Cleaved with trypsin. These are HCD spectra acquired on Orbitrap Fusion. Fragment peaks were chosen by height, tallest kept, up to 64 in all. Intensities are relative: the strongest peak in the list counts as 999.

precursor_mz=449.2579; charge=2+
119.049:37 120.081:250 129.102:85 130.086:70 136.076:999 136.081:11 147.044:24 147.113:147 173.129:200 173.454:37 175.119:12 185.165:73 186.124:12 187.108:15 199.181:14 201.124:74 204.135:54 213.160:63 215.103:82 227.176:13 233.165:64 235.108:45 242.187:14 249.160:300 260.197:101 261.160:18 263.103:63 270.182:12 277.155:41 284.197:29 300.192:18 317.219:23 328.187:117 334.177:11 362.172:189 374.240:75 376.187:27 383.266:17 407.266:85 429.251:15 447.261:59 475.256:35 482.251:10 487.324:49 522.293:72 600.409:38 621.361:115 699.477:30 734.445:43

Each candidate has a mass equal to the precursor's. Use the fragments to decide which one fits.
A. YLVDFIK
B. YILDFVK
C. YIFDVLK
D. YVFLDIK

A - YLVDFIK. The number of matched b and y ions is 7 for A, 4 for B, 5 for C and 3 for D.

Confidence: 0.99
Identified fragments:
- 136.076: Imm-Y
- 249.160: a2
- 120.081: Imm-F
- 362.172: int(VDF)
- 147.113: y1
- 328.187: int(LVD)
- 621.361: y5
- 260.197: y2
- 129.102: y1-18
- 407.266: y3
- 215.103: int(VD)
- 185.165: int(LV-28)
- 522.293: y4
- 130.086: y1-17
- 233.165: int(FI-28)
- 213.160: int(LV)
- 263.103: int(DF)
- 235.108: int(DF-28)
- 734.445: y6
- 277.155: b2
- 475.256: int(LVDF)
- 376.187: int(DFI)
- 261.160: int(FI)
- 187.108: int(VD-28)
- 242.187: y2-18